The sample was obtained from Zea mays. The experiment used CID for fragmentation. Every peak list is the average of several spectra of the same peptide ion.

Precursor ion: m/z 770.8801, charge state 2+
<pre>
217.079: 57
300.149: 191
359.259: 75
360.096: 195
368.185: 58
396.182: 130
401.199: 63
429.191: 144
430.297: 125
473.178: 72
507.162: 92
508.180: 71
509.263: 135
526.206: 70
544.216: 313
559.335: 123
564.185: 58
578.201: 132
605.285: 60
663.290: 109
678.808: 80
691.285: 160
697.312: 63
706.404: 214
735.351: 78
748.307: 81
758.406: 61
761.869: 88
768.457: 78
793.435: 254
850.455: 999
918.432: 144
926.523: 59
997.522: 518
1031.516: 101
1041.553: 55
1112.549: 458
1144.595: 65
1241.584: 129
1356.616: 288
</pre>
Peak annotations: y8 at 850.455 | y9 at 997.522 | y10 at 1112.549 | b5 at 544.216 | y12 at 1356.616 | y7 at 793.435 | y6 at 706.404 | int(DED) at 360.096 | b3 at 300.149 | b6 at 691.285 | b4 at 429.191 | y11 at 1241.584 | y4 at 430.297 | y5 at 559.335 | a6 at 663.290 | int(DEDF) at 507.162 | precursor-H2O(2+) at 761.869 | b7 at 748.307 | y12(2+) at 678.808 | y13(2+) at 735.351 | y3 at 359.259 | int(IDED) at 473.178 | b5-H2O at 526.206 | a4 at 401.199
Interpretation: AIDEDFGSFEALVK
Estimated confidence: 0.99
Other possibilities: none close
Elemental formula: C70H105N15O24 | Calculated mass: 1539.7457 Da | Bonds covered: 11 of 13